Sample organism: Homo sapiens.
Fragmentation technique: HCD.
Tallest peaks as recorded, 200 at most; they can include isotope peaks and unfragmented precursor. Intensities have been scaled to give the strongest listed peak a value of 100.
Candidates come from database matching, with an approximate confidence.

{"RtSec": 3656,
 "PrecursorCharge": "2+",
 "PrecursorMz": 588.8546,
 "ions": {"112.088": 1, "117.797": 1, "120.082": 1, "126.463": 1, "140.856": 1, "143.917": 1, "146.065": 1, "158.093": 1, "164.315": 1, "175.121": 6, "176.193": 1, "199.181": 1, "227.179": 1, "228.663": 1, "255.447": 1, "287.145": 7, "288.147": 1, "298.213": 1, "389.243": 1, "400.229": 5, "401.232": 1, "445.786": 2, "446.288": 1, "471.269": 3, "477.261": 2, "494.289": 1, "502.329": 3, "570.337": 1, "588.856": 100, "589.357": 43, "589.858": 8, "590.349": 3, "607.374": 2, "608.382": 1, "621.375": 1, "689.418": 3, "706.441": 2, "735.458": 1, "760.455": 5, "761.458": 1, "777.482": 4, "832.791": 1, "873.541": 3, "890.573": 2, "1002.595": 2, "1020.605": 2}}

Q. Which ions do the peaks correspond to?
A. imm. R-NH3 = 112.088; a1 = 146.065; y1-NH3 = 158.093; y1 = 175.121; int(IL-CO) = 199.181; int(IL) = 227.179; b2 = 287.145; b2 isotope = 288.147; int(ILA) = 298.213; y6²⁺ = 389.243; b3 = 400.229; b3 isotope = 401.232; y7²⁺ = 445.786; y7²⁺ isotope = 446.288; b4 = 471.269; y3-NH3 = 477.261; y3 = 494.289; y8²⁺ = 502.329; b5 = 570.337; prec²⁺ = 588.856; prec²⁺ isotope = 589.357; prec²⁺ 2nd isotope = 589.858; y4 = 607.374; y4 isotope = 608.382; y5-NH3 = 689.418; y5 = 706.441; y6-NH3 = 760.455; y6-NH3 isotope = 761.458; y6 = 777.482; y7-NH3 = 873.541; y7 = 890.573; b8 = 1002.595

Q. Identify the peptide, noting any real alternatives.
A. {"[+42.0106]-MILAVLYRR": 0.99}

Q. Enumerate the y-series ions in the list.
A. y1, y3, y4, y5, y6, y7 and y8.

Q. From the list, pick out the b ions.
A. b2, b3, b4, b5 and b8.

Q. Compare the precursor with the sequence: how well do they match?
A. m/z calculated: 588.8497. Resulting error: +8.3 ppm.

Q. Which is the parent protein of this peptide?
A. Myelin protein zero-like protein 1 (MPZL1, O95297), residues 185 to 193.